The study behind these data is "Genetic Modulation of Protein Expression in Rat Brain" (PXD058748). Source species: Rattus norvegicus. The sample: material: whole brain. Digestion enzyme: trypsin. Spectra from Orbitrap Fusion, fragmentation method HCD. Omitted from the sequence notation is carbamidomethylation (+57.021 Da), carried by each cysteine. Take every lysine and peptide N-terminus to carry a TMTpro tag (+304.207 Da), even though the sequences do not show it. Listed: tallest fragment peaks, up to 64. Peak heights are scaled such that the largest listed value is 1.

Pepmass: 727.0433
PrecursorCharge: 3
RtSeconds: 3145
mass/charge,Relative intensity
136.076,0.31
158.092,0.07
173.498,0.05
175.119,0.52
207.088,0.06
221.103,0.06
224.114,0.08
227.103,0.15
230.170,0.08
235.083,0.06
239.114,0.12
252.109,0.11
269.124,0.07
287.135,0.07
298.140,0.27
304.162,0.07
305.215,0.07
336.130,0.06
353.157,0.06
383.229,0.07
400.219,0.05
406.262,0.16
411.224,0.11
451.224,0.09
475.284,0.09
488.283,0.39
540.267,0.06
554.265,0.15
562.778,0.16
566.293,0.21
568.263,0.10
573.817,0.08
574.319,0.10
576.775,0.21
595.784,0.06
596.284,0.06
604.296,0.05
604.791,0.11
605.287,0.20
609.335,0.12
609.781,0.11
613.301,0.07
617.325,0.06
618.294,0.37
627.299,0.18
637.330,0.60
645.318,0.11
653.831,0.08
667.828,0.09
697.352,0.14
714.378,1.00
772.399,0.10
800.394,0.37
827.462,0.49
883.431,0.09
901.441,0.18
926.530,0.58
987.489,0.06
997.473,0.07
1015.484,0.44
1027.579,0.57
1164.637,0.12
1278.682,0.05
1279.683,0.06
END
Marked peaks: 175.119 [y1] | 304.162 [y2] | 488.283 [y4] | 617.325 [y5] | 714.378 [y6] | 827.462 [y7] | 926.530 [y8] | 1027.579 [y9] | 1164.637 [y10] | 1278.682 [y11] | 406.262 [b1] | 566.293 [b2] | 637.330 [b3] | 800.394 [b4] | 901.441 [b5] | 1015.484 [b6] | 576.775 [b7^2] | 627.299 [b8^2] | 158.092 [y1-17] | 287.135 [y2-17] | 400.219 [y3-17] | 697.352 [y6-17] | 573.817 [y10-18^2] | 883.431 [b5-18] | 997.473 [b6-18] | 568.263 [b7-17^2] | 618.294 [b8-18^2] | 667.828 [b9-18^2] | 609.335 [a3] | 772.399 [a4] | 987.489 [a6] | 221.103 [int HT-18] | 224.114 [int NH-28] | 227.103 [int PE] | 239.114 [int HT] | 252.109 [int NH] | 298.140 [int PEA] | 353.157 [int TNH] | 411.224 [int LPEA] | 540.267 [int PEALE] | 136.076 [imm(Y)] | 305.215 [whole tag] | 574.319 [y10-18^2+i] | 1279.683 [y11+i]
Top candidate: TCAYTNHTVLPEALER (prob. 0.99)
PTMs: only the fixed ones
Molecular formula: C88[13C]7H152N24[15N]2O30S
Mass error: +0.8 ppm
Intensity explained: 84%
Bond coverage: 14 of 15
Order not fixed by the main ion series: A13-L14